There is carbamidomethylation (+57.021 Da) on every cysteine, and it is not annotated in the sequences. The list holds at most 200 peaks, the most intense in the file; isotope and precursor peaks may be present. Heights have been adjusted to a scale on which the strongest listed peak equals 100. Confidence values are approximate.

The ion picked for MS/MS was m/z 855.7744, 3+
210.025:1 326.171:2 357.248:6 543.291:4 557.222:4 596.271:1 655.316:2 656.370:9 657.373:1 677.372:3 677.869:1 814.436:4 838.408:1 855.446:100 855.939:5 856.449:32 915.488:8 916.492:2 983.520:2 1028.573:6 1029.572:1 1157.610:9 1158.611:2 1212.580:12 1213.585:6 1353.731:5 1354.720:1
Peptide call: IRTGDLPTENDPVELTNQNTPLK
Confidence: highly likely, 90%
Formula: C109H181N31O40
Calculated monoisotopic mass: 2564.3082 Da
Precursor mass error: -2.7 ppm
Share of listed intensity explained: 38%
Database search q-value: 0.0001
Organism: Pseudomonas putida
Order not shown by the fragments: I1-D5, P7-E9, N10-D11, N17-T20, P21-K23
Annotated peaks: {"326.171": "int DLP", "357.248": "y(3)", "543.291": "b(5)", "557.222": "int PTEND", "655.316": "b(12) 2+", "656.370": "b(6)", "657.373": "b(6) M+1", "677.372": "y(12) 2+", "677.869": "y(12) 2+ M+1", "814.436": "y(7)", "915.488": "y(8)", "916.492": "y(8) M+1", "983.520": "b(9)", "1028.573": "y(9)", "1029.572": "y(9) M+1", "1157.610": "y(10)", "1158.611": "y(10) M+1", "1212.580": "b(11)", "1213.585": "b(11) M+1", "1353.731": "y(12)"}

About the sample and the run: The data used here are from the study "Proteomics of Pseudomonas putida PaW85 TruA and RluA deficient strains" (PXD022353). Source organism: Pseudomonas putida KT2440. The sample: strain: PaW85 (KT2440 isogenic); material: whole cells; genotype: truA deletion; medium: M9 glucose + casamino acids; time: mid-log phase. The digestion used trypsin. Recorded on LTQ Orbitrap XL.